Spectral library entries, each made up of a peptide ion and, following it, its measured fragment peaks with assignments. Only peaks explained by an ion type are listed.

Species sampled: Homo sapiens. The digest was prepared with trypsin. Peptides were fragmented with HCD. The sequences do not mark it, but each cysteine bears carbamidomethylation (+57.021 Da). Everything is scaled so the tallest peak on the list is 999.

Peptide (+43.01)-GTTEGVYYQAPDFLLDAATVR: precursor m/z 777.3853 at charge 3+
120.080: 379 F immonium
136.076: 697 Y immonium
175.119: 326 y1
184.072: 188 b2-H2O
185.092: 112 PD-CO internal
202.082: 93 b2
213.086: 406 PD internal
231.097: 88 TE internal
284.123: 92 APD internal
285.119: 388 b3-H2O
288.118: 122 TEG internal
292.129: 188 YQ internal
303.129: 100 b3
320.160: 79 GVY internal
360.154: 352 PDF internal
363.165: 90 YQA internal
375.235: 140 y3
414.160: 155 b4-H2O
432.171: 124 b4
446.272: 224 y4
455.190: 148 YYQ internal
471.183: 308 b5-H2O
473.239: 94 PDFL internal
489.193: 371 b5
517.308: 599 y5
570.251: 206 b6-H2O
588.264: 214 b6
632.336: 592 y6
701.350: 100 PDFLLD internal
733.311: 164 b7-H2O
745.420: 599 y7
858.501: 301 y8
1005.576: 261 y9
1120.593: 176 y10
1199.639: 127 y11-H2O
1217.650: 999 y11
1288.684: 291 y12
1289.689: 354 y12 M+1
1399.708: 79 y13-NH3
Estimated probability: 99%

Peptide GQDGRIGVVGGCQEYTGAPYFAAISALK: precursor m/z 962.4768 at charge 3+
136.075: 178 Y immonium
226.118: 171 GAP internal
258.109: 114 QE internal
418.269: 101 y4
514.236: 89 b5
531.351: 100 y5
540.806: 337 y10++
550.267: 119 PYFAA internal
642.810: 128 b13++
673.423: 115 y7
707.328: 289 b14++
783.409: 182 b8
820.495: 187 y8
882.483: 383 b9
939.501: 121 b10
1080.609: 999 y10
1151.641: 108 y11
1156.555: 192 b12
1208.665: 385 y12
1284.594: 110 b13
1309.726: 392 y13
1413.645: 168 b14
1472.790: 180 y14
1576.699: 95 b15
1601.803: 159 y15
1805.848: 200 b18
Estimated probability: 99%

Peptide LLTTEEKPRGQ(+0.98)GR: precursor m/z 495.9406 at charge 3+
175.107: 48 TT-CO internal
175.120: 33 y1
185.092: 178 TT-H2O internal
199.180: 999 a2
203.102: 161 TT internal
215.140: 36 LT internal
227.176: 405 b2
314.134: 166 TTE-H2O internal
327.666: 33 y6-NH3++
328.224: 38 b3
332.147: 49 TTE internal
400.232: 60 y7++
456.236: 59 y8-NH3++
461.190: 163 TTEE internal
464.751: 77 y8++
520.762: 85 y9-NH3++
529.276: 66 y9++
571.281: 51 y10-NH3++
579.796: 254 y10++
621.807: 298 y11-NH3++
630.319: 647 y11++
654.326: 253 y6-NH3
671.358: 660 y6
686.866: 149 y12++
799.452: 68 y7
928.487: 45 y8
Estimated probability: 95%

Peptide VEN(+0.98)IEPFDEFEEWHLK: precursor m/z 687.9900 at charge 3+
120.081: 174 F immonium
129.102: 93 y1-H2O
130.086: 42 y1-NH3
147.113: 98 y1
159.092: 37 W immonium
201.123: 999 a2
215.139: 34 IE-CO internal
217.134: 95 PF-CO internal
229.118: 608 b2
243.134: 69 IE internal
245.077: 83 EN(+0.98) internal
245.128: 53 PF internal
249.123: 32 EF-CO internal
251.150: 38 HL internal
260.197: 96 y2
263.103: 37 FD internal
277.119: 49 EF internal
340.150: 76 EN(+0.98)I-H2O internal
344.146: 284 b3
358.160: 101 EN(+0.98)I internal
360.156: 144 PFD internal
392.145: 44 FDE internal
397.256: 160 y3
429.235: 70 a4
457.229: 38 b4
487.201: 43 EN(+0.98)IE internal
489.199: 76 EPFD internal
583.335: 145 y4
586.273: 34 b5
712.375: 120 y5
738.843: 240 y11++
739.343: 275 y11++ M+1
765.304: 36 PFDEFE internal
794.355: 100 y12-H2O++
841.422: 126 y6
917.416: 57 y14++
917.922: 71 y14++ M+1
988.491: 132 y7
1117.528: 87 y8
1232.560: 107 y9
1379.625: 33 y10
1476.683: 171 y11
Estimated probability: 90%

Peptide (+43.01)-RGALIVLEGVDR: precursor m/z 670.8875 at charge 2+
157.108: 25 y1-H2O
158.092: 44 y1-NH3
175.119: 379 y1
200.114: 104 b1
240.109: 46 b2-NH3
273.119: 101 y2-NH3
290.145: 20 y2
311.146: 126 b3-NH3
424.229: 88 b4-NH3
429.209: 32 y4-NH3
446.234: 191 y4
537.312: 49 b5-NH3
554.339: 55 b5
575.276: 50 y5
636.379: 28 b6-NH3
653.408: 88 b6
661.879: 52 precursor-H2O++
662.371: 999 precursor-NH3++
688.361: 113 y6
749.467: 19 b7-NH3
766.492: 53 b7
787.429: 173 y7
867.538: 29 a8
878.508: 38 b8-NH3
895.533: 82 b8
900.513: 129 y8
935.526: 26 b9-NH3
952.556: 56 b9
1013.597: 62 y9
1023.628: 22 a10
1051.623: 24 b10
1084.636: 29 y10
1123.646: 52 y11-H2O
1141.655: 139 y11
1149.626: 80 b11-NH3
1166.650: 103 b11
Estimated probability: 99%